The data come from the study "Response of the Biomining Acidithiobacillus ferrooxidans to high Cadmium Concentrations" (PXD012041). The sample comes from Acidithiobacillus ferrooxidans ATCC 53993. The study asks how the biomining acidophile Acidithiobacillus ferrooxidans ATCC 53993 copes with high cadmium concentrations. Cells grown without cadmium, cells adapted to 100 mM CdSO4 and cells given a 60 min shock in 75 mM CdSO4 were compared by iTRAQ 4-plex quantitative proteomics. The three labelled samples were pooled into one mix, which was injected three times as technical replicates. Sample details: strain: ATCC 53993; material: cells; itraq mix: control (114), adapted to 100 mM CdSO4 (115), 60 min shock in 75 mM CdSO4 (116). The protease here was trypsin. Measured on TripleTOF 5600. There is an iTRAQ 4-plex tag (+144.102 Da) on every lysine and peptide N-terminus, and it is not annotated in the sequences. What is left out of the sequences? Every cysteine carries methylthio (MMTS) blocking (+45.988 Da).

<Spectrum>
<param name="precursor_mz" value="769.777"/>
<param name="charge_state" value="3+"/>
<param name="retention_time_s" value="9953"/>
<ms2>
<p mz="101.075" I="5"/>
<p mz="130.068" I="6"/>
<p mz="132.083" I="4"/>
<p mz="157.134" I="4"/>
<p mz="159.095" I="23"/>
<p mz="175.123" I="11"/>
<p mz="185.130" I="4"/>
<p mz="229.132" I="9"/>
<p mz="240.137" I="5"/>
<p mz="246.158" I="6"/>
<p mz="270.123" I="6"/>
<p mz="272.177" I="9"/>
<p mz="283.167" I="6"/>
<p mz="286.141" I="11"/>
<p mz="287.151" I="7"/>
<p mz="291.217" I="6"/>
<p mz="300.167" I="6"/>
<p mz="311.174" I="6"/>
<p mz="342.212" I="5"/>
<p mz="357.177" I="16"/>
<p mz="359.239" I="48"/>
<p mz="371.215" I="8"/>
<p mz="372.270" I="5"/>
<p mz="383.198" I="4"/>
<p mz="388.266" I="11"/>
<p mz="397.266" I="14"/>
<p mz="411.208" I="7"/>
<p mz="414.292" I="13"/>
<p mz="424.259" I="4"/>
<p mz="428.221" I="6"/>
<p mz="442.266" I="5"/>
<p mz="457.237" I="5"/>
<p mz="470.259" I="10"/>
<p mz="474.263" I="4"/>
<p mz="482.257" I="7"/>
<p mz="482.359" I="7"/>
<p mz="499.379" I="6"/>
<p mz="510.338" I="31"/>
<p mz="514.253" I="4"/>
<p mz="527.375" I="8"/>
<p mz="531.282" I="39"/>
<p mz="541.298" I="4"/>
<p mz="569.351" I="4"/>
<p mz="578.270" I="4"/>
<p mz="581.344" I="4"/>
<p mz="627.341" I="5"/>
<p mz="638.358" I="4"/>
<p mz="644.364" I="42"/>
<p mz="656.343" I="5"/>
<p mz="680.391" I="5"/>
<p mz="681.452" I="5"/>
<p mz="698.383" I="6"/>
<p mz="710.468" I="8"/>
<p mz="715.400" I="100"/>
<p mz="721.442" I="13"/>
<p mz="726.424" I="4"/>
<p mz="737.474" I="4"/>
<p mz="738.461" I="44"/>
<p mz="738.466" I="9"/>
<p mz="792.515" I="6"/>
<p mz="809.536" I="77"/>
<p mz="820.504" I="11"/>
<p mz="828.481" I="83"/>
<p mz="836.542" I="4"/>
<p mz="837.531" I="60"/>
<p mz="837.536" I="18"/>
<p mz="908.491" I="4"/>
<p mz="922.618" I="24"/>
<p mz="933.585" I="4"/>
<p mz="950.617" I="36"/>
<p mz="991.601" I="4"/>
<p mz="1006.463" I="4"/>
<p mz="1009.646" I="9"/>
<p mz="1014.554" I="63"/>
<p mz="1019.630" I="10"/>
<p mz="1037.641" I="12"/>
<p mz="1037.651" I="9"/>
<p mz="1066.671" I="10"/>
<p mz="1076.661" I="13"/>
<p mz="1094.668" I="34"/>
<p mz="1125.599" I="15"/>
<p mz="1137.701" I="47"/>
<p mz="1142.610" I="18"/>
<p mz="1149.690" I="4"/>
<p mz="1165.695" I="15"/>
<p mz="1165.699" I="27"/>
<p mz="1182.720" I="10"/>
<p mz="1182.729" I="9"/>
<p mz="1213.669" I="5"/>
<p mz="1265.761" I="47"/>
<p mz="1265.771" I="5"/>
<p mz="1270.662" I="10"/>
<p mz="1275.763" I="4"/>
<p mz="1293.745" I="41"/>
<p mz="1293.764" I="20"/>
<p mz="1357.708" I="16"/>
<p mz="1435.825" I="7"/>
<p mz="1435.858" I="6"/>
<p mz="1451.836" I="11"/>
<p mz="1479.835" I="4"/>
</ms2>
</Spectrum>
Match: LRLPGGVLSGAQWLALGDIAR 99%
Calculated monoisotopic mass: 2306.3345 Da | Cleavages seen: 17 of 20 | From protein: Sulfite reductase [NADPH] hemoprotein beta-component (cysI, B5EQW2) | Location: 77-97 | Taxon: Acidithiobacillus ferrooxidans
Interpreted peaks: [(246.158, "y2 +AR"), (359.239, "y3 +I"), (474.263, "y4 +D"), (531.282, "y5 +G"), (644.364, "y6 +L"), (715.400, "y7 +A"), (828.481, "y8 +L"), (1014.554, "y9 +W"), (1142.610, "y10 +Q"), (1213.669, "y11 +A"), (1270.662, "y12 +G"), (1357.708, "y13 +S"), (414.292, "b2 +LR"), (527.375, "b3 +L"), (681.452, "b5 +PG"), (738.466, "b6 +G"), (837.536, "b7 +V"), (950.617, "b8 +L"), (1037.651, "b9 +S"), (1094.668, "b10 +G"), (1165.699, "b11 +A"), (1293.764, "b12 +Q"), (1479.835, "b13 +W"), (229.132, "y2-NH3"), (342.212, "y3-NH3"), (457.237, "y4-NH3"), (514.253, "y5-NH3"), (627.341, "y6-NH3"), (698.383, "y7-NH3"), (1125.599, "y10-NH3"), (397.266, "b2-NH3"), (510.338, "b3-NH3"), (721.442, "b6-NH3"), (820.504, "b7-NH3"), (933.585, "b8-NH3"), (1019.630, "b9-H2O"), (1076.661, "b10-H2O"), (1275.763, "b12-H2O"), (499.379, "a3"), (710.468, "a6"), (809.536, "a7"), (922.618, "a8"), (1009.646, "a9"), (1066.671, "a10"), (1265.771, "a12"), (1451.836, "a13"), (300.167, "internal WL")]